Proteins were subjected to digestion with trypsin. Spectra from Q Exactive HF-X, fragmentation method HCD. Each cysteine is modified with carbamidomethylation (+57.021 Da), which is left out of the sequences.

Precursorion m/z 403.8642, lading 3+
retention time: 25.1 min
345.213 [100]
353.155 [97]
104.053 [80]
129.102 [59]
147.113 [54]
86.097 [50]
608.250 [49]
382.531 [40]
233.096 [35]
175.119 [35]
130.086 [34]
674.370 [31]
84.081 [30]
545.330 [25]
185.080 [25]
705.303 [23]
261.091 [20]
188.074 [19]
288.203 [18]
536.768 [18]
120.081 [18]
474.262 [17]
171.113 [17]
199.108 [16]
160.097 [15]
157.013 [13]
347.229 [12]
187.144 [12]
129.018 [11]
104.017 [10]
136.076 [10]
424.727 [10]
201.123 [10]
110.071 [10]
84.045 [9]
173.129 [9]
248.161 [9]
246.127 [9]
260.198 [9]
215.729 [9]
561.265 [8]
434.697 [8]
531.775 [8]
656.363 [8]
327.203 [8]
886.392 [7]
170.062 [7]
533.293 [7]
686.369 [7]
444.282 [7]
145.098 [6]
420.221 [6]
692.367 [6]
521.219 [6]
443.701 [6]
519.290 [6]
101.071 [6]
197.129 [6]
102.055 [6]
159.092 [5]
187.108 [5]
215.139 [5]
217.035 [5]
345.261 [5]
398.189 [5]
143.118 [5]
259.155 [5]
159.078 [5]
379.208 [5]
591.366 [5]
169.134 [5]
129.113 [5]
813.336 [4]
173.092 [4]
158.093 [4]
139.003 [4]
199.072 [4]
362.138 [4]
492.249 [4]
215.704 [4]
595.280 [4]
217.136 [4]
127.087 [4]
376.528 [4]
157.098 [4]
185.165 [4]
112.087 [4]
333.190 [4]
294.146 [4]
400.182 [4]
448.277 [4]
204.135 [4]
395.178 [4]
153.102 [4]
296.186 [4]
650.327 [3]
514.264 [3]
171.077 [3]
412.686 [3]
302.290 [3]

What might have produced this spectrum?
- M[+15.9949]DVRDETSIK - very strong, 99%

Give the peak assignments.
84.045 -> imm E-18; 84.081 -> imm K-17; 86.097 -> imm L/I; 102.055 -> imm E; 104.053 -> imm M; 112.087 -> imm R-17; 129.102 -> y1-18; 129.113 -> imm R; 130.086 -> y1-17; 147.113 -> y1; 199.072 -> b2-64; 260.198 -> y2; 347.229 -> y3; 362.138 -> b3; 382.531 -> p-64^3+; 398.189 -> p-17^3+; 424.727 -> y7^2+; 448.277 -> y4; 474.262 -> y8^2+; 531.775 -> y9^2+; 886.392 -> b8-64
Another precursor seems to contribute: METVPTK/2 at m/z 403.21, with 248.161 -> y2; 261.091 -> b2; 345.213 -> y3; 444.282 -> y4; 545.330 -> y5; 674.370 -> y6